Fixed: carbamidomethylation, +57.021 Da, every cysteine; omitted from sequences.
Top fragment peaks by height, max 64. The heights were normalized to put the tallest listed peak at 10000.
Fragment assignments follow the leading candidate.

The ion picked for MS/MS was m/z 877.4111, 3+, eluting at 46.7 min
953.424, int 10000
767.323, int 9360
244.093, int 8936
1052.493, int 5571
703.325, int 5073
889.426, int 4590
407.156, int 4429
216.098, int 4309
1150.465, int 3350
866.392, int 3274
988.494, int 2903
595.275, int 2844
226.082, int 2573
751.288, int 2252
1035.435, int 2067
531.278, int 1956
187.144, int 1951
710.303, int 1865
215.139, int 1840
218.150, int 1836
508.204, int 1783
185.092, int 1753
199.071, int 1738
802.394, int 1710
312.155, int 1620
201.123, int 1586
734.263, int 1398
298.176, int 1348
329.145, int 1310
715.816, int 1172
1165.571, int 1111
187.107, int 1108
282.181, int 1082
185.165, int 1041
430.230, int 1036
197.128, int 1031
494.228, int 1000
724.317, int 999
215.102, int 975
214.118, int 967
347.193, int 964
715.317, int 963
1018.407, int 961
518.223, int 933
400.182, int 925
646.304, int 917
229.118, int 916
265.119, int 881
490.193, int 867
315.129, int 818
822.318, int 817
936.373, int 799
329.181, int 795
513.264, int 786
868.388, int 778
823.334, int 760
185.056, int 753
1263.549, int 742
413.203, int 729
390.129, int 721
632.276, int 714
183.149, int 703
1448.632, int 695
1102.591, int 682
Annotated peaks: 218.150 (y2+), 347.193 (y3+), 494.228 (y4+), 595.275 (y5+), 710.303 (y6+), 767.323 (y7+), 866.392 (y8+), 953.424 (y9+), 1052.493 (y10+), 1165.571 (y11+), 244.093 (b2+), 407.156 (b3+), 508.204 (b4+), 751.288 (b6+), 822.318 (b7+), 936.373 (b8+), 1035.435 (b9+), 1150.465 (b10+), 1263.549 (b11+), 201.123 (y2-NH3+), 329.181 (y3-H2O+), 430.230 (y4-CH4SO+), 531.278 (y5-CH4SO+), 646.304 (y6-CH4SO+), 703.325 (y7-CH4SO+), 802.394 (y8-CH4SO+), 889.426 (y9-CH4SO+), 988.494 (y10-CH4SO+), 226.082 (b2-H2O+), 390.129 (b3-NH3+), 490.193 (b4-H2O+), 734.263 (b6-NH3+), 1018.407 (b9-NH3+), 216.098 (a2+), 187.107 (int(VS)), 187.144 (int(LT-CO)), 197.128 (int(LT-H2O)), 214.118 (int(NV)), 215.102 (int(VD)), 215.139 (int(LT)), 229.118 (int(DL)), 265.119 (int(YT)), 315.129 (int(NEA)), 329.145 (int(NVD)), 400.182 (int(ANVD))
Shortlist:
1. NEYTNEANVDLTTLVSVGDTM[+15.9949]EAK (0.99)
Mods: oxidation on M21; Precursor mass error: +1.9 ppm; Source protein: 30S ribosomal protein S1 (rps1, C7GDH9); Taxon: Roseburia intestinalis; Precursor neutral mass: 2629.211 Da; Order taken from the database: N1-E2, N5-E6, A23-K24

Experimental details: The sample originates from Roseburia intestinalis L1-82. Conditions of this sample: strain: L1-82; genome: PRJNA30005; medium: YCFA with 0.5% acetylated galactoglucomannan; time: mid-exponential phase. The protease used was trypsin. The fragmentation method was HCD, and the measurements were made on Q Exactive.